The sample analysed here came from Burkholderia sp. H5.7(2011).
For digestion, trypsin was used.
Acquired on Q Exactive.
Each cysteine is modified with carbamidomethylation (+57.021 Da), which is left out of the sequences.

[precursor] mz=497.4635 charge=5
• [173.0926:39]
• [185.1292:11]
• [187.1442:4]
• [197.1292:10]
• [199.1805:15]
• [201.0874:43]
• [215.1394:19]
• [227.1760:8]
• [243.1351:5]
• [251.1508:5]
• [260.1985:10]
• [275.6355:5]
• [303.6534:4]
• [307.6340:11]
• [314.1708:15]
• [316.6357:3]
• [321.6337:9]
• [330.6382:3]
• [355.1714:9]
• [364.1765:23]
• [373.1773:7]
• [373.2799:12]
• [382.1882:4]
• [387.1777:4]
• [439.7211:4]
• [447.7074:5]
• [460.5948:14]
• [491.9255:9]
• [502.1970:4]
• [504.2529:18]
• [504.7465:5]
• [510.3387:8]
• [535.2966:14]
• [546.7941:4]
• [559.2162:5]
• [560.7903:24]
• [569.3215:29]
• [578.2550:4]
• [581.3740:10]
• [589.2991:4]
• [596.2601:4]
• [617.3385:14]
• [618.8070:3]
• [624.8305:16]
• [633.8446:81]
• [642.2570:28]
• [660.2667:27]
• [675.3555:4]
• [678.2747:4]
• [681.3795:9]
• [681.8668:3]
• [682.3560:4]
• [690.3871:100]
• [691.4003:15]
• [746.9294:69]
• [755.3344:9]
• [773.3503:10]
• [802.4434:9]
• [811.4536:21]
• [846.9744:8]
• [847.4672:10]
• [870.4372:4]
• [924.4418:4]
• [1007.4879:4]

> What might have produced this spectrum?
EKM(+15.99)DGTLAELLEERDGVAHLLK - confident

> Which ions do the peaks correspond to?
{"173.09": "internal AE-CO", "185.13": "internal LA", "187.14": "y3^2+", "197.13": "internal TL-H2O", "199.18": "internal LL-CO", "201.09": "internal AE", "215.14": "internal TL", "227.18": "internal LL", "243.14": "internal EL", "251.15": "internal HL", "260.20": "y2", "314.17": "internal LAE", "330.64": "b6-H2O^2+", "373.28": "y3", "387.18": "b7-H2O^2+", "460.59": "y12^3+", "502.20": "b4-H2O", "510.34": "y4", "559.22": "b5-H2O", "569.32": "y10^2+", "581.37": "y5", "624.83": "y11-H2O^2+", "633.84": "y11^2+", "660.27": "b6-H2O", "678.27": "b6", "681.38": "y12-H2O^2+", "681.87": "y12-NH3^2+", "690.39": "y12^2+", "746.93": "y13^2+", "773.35": "b7-H2O", "802.44": "y14-H2O^2+", "811.45": "y14^2+", "846.97": "y15^2+"}

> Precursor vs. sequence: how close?
Error +3.0 ppm vs. calculated m/z 497.4620.

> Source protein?
Malate dehydrogenase (mdh, A0A2S8IG79, Burkholderia cepacia), residues 306 to 327 (shared; other genes: 1).

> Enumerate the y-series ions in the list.
y2, y3, y4, y5, y10, y11, y12, y13, y14 and y15.